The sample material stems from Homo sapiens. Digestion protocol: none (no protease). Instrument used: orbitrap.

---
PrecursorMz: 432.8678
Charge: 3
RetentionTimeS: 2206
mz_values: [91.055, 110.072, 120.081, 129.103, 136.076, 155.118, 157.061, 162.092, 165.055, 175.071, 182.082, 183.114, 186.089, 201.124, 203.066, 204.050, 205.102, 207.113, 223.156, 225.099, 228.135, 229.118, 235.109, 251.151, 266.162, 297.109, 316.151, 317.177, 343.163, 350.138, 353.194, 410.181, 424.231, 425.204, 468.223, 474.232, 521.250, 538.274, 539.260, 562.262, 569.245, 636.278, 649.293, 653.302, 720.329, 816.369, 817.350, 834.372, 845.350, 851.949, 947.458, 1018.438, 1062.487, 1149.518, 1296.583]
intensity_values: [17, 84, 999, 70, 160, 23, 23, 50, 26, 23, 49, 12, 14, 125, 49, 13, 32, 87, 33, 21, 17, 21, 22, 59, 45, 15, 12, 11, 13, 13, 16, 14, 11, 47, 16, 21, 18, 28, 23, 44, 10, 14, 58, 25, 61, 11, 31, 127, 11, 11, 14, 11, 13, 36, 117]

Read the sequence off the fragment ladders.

The precursor at m/z 432.8678 with charge 3+ has a neutral mass of 1295.582 Da.

y series, C-terminal end first, starting from the mass of water plus a proton (19.018):
y1 182.082: +163.064 = Y
y2 297.109: +115.027 = D
y3 425.204: +128.095 = K
y4 562.262: +137.058 = H
y5 649.293: +87.031 = S
y6 720.329: +71.036 = A
y7 834.372: +114.043 = N
y8 947.458: +113.086 = L/I
y9 1062.487: +115.029 = D
y10 1149.518: +87.031 = S
From: last y ion; to: whole peptide (MH+); difference: 147.07 = F

From the N-terminus, the b series, with one proton (1.007) as its origin:
b2 235.109: +234.102 = perhaps A + Y, or F + S, or H + P (order unknown)
b3 350.138: +115.029 = D

Result: FSDINASHKDY, 1295.578 Da (calculated). The steps do not tell L from I, so the letters chosen there are not shown by the ladders.

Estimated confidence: confident
Peak annotations: y1 182.08, y2 297.11, y3 425.20, y4 562.26, y5 649.29, y6 720.33, y7 834.37, y8 947.46, y8^2+ 474.23, y9 1062.49, y10 1149.52, b2 235.11, b3 350.14, y7-18 816.37, y7-17 817.35, a2 207.11, precursor 1296.58, internal-SD-28 175.07, internal-NA 186.09, internal-DI-28 201.12, internal-SD 203.07, internal-SH 225.10, internal-IN 228.14, internal-DI 229.12, internal-HK 266.16, internal-SDI 316.15, internal-DIN 343.16, internal-SHK 353.19, internal-NASH 410.18, internal-ASHK 424.23, internal-SHKD 468.22, immonium H 110.07, immonium F 120.08, immonium Y 136.08